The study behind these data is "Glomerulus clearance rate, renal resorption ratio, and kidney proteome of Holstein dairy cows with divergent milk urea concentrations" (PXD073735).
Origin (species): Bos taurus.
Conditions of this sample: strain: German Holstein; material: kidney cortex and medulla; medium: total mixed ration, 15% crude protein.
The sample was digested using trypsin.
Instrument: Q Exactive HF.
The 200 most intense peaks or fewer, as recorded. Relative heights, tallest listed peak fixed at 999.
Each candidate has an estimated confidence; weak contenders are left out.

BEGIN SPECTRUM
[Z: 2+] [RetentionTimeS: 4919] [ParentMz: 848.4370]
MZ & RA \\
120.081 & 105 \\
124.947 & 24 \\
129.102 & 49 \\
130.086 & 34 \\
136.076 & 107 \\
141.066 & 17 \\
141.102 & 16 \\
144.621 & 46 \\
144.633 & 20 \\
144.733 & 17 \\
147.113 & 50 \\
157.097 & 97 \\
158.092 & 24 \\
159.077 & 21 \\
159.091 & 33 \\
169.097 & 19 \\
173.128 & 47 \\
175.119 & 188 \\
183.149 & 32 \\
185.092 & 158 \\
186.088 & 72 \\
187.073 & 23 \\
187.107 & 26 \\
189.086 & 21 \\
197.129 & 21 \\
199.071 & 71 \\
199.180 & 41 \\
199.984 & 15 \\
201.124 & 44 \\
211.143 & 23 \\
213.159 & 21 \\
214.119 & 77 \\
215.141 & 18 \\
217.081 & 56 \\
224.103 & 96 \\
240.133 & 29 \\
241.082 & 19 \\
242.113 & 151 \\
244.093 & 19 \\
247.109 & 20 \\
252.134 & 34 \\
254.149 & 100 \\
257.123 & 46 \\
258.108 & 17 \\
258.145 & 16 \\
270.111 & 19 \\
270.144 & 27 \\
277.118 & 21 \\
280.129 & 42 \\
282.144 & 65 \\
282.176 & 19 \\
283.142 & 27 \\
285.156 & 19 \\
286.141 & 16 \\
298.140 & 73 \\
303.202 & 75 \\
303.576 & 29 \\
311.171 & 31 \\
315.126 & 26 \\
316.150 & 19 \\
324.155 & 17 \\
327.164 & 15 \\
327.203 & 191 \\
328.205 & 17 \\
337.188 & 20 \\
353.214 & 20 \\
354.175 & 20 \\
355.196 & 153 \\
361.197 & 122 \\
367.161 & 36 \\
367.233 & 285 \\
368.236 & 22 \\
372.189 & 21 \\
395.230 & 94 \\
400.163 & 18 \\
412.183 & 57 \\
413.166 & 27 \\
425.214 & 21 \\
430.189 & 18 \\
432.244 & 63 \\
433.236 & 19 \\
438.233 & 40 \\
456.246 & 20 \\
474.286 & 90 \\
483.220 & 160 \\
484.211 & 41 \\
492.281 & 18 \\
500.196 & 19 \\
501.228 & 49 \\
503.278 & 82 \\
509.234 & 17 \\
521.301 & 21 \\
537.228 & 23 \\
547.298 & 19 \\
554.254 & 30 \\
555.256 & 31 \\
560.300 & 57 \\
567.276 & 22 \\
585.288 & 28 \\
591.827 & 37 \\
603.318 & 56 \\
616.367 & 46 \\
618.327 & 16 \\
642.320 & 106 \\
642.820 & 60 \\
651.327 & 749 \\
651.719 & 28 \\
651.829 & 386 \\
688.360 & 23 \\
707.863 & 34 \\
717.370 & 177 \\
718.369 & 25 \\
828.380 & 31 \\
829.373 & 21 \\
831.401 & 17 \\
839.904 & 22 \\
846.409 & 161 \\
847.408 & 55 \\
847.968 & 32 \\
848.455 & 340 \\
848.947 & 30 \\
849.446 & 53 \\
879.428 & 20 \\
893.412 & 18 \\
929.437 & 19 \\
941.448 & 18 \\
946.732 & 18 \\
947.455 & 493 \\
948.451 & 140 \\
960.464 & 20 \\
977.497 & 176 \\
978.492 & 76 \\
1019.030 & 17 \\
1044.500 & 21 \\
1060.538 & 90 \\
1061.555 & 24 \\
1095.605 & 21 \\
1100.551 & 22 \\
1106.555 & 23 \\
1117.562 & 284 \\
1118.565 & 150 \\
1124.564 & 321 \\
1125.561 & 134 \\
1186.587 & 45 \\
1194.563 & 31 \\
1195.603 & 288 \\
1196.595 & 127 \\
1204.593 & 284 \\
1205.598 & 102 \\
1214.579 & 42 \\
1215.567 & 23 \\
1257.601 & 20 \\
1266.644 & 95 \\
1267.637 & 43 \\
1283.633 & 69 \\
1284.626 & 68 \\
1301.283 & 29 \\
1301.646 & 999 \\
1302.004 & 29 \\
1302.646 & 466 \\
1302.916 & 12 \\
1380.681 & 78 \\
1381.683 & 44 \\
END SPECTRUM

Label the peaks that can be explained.
y1 +R 175.119
y2 +W 361.197
y3 +L 474.286
y4 +E 603.318
y5 +N 717.370
y6 +E 846.409
y7 +T 947.455
y8 +L 1060.538
y9 +G 1117.562
y10 +S 1204.593
y11 +P 1301.646
y11²⁺ 651.327
y12²⁺ +I 707.863
b3 +(-17.03)-QGI 282.144
b4 +I 395.230
b5 +P 492.281
y1-NH3 158.092
y7-H2O 929.437
y10-H2O 1186.587
y11-H2O 1283.633
y11-H2O²⁺ 642.320
b7-H2O 618.327
a2 141.066
a3 254.149
a4 367.233
internal PS-CO 157.097
internal IP-CO 183.149
internal PS 185.092
internal LT-H2O 197.129
internal IP 211.143
internal LT 215.141
internal PSG-H2O 224.103
internal SGL-H2O 240.133
internal PSG 242.113
internal EN 244.093
internal SGL 258.145
internal IPSG 355.196
internal PSGLT 456.246
internal PSGLTE 585.288
imm(W) 159.091
a4 isotope 368.236
y11-H2O²⁺ isotope 642.820
y11²⁺ isotope 651.829
y5 isotope 718.369
y6 isotope 847.408
y7 isotope 948.451
y9 isotope 1118.565
y10 isotope 1205.598
y11-H2O isotope 1284.626
y11 isotope 1302.646

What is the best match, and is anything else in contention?
(-17.03)-QGIIPSGLTENELWR
Confidence: 99%
Other candidates: -
Probable co-eluting peptide: ESVNAAFEMTLAEGVK, charge 2, m/z 848.42; its peaks: y1 147.113, b2 217.081, y3 303.202, b3 316.150, y4 432.244, b5 501.228, y5 503.278, y6 616.367, y8 848.455, y9 977.497, y10 1124.564, y11 1195.603, y12 1266.644, y13 1380.681